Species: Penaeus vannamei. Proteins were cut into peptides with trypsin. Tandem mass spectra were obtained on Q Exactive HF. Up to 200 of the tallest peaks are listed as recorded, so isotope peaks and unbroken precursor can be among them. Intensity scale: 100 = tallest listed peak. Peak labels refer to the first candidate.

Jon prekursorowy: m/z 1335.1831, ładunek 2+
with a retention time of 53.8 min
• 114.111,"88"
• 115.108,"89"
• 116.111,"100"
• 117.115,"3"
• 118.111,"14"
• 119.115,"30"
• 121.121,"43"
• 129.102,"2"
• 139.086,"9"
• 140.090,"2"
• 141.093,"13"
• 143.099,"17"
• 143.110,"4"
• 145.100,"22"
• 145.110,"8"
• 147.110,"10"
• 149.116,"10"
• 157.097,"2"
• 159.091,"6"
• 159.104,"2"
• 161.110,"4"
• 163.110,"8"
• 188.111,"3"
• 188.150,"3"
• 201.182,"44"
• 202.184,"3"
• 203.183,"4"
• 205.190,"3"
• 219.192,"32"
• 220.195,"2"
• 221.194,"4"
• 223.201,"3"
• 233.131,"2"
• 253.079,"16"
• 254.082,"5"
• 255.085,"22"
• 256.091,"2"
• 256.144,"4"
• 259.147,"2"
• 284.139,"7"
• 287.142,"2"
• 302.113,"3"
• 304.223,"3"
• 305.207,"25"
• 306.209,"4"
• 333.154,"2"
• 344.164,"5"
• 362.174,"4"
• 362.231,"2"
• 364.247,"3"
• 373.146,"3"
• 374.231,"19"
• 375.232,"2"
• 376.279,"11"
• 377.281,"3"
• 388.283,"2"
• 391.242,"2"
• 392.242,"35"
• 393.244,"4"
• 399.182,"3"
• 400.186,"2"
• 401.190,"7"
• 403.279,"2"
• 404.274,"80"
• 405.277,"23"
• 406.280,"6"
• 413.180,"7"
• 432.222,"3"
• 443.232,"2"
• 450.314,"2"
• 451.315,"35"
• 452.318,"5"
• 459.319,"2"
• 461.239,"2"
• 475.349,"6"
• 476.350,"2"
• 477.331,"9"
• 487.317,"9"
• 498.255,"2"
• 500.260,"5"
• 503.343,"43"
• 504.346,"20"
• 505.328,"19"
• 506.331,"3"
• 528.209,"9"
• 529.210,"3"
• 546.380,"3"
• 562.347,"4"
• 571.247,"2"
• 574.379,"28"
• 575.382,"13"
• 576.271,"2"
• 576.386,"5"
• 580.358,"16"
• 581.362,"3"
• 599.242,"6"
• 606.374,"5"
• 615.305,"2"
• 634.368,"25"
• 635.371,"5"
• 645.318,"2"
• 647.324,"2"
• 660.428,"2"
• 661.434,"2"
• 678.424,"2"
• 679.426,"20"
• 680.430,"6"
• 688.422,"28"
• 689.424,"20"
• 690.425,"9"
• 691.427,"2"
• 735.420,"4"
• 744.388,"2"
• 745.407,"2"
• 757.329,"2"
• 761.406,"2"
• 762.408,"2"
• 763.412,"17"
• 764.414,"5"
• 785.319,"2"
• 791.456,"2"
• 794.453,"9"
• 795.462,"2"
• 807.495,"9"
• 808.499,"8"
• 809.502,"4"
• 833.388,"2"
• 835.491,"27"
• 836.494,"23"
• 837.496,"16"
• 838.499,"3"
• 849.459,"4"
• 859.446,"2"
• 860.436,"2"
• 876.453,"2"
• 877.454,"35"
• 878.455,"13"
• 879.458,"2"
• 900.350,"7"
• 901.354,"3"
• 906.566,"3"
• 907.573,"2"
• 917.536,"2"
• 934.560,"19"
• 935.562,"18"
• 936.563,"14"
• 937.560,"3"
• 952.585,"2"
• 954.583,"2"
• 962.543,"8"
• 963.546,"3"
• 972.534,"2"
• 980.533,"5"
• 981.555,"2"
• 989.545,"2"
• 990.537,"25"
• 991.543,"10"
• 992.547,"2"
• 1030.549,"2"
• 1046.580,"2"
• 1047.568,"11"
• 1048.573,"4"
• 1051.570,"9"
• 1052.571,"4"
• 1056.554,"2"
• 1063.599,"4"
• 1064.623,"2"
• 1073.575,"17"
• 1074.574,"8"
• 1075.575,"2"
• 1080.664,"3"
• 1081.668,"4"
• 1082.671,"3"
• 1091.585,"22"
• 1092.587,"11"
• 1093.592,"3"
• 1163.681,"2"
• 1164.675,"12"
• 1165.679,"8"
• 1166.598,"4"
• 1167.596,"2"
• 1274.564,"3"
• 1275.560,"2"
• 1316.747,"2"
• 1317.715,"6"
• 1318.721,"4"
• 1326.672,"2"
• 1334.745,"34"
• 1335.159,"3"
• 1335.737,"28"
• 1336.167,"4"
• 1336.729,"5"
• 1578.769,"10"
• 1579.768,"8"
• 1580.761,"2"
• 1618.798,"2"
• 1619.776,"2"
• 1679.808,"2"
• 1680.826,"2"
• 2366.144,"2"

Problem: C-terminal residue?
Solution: That is lysine (K).

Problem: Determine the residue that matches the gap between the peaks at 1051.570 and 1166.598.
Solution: The interval measures 115.028 and matches aspartate (D), residue mass 115.027.

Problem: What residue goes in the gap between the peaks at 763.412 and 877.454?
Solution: Observed difference: 114.042. Matching residue: asparagine (N). Residue mass: 114.043.

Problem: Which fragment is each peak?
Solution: y1 (451.315), y2 (580.358), y3 (679.426), y4 (794.453), y5 (980.533), y6 (1051.570), y7 (1166.598), y10 (1578.769), y11 (1679.808), b1 (392.242), b2 (505.328), b3 (634.368), b4 (763.412), b5 (877.454), b6 (990.537), b7 (1091.585), b11 (1618.798), y2-H2O (562.347), b2-H2O (487.317), b4-H2O (745.407), b5-H2O (859.446), b5-NH3 (860.436), b6-H2O (972.534), b7-H2O (1073.575), a1 (364.247), a2 (477.331), a3 (606.374), a4 (735.420), a5 (849.459), a6 (962.543), prec-NH3 2+ (1326.672), internal-DAW (373.146), internal-PWE (413.180), internal-PWED (528.209), internal-PWEDA (599.242), internal-PWEDAW (785.319), immonium W (159.091), tag reporter (114.111), tag reporter (115.108), tag reporter (116.111), tag reporter (117.115), tag reporter (118.111), tag reporter (119.115), tag reporter (121.121), b1 iso1 (393.244), y1 iso1 (452.318), b2 iso1 (506.331), internal-PWED iso1 (529.210), y2 iso1 (581.362), b3 iso1 (635.371), y3 iso1 (680.430), b4 iso1 (764.414), y4 iso1 (795.462), b5 iso1 (878.455), b5 iso2 (879.458), a6 iso1 (963.546), b6 iso1 (991.543), b6 iso2 (992.547), y6 iso1 (1052.571), b7-H2O iso1 (1074.574), b7-H2O iso2 (1075.575), b7 iso1 (1092.587), b7 iso2 (1093.592), y7 iso1 (1167.596), y10 iso1 (1579.768), y10 iso2 (1580.761), y11 iso1 (1680.826)

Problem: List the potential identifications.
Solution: [iTRAQ8plex]-SIEENLTPWEDAWDVEK[iTRAQ8plex]
Conf.: 99%

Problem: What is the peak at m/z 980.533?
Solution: The annotation at m/z 980.533 is y5, which stands for the last 5 residues (WDVEK), charge 1+.

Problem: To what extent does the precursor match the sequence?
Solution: The calculated m/z equals 1335.1814; accordingly, the error equals +1.3 ppm.